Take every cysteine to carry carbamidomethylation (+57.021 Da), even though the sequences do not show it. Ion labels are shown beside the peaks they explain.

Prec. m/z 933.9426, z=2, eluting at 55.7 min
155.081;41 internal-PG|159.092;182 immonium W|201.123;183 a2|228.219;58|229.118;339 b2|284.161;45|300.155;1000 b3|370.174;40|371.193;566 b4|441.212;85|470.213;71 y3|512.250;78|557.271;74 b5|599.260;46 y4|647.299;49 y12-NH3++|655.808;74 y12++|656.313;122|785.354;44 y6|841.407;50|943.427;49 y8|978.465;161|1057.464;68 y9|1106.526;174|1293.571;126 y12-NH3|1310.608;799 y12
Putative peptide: DLAAWPGVNSASVEHQW
Probability correct: 0.99
Elemental formula: C84H119N23O26 | Calculated mass: 1865.8697 Da | Error: +0.5 ppm | Backbone bonds with an ion: 9 of 16 | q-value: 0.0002 | Protein: Uncharacterized protein (CCNA_01093, A0A0H3C754) | Position in protein: 79-95 | Species: Caulobacter vibrioides | Precursor neutral mass: 1865.871 Da | Termini: one end was not made by the enzyme | Stretches of unproven order: D1-L2, P6-V8, S10-A11, S12-V13, H15-W17

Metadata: The sample derives from Caulobacter vibrioides. Experimental condition: strain: NA1000 derivative; material: cells; extract: anti-FLAG co-immunoprecipitation after formaldehyde crosslinking. Peptides were generated by digestion with trypsin. Fragment spectra were generated by HCD and measured on Q Exactive Plus.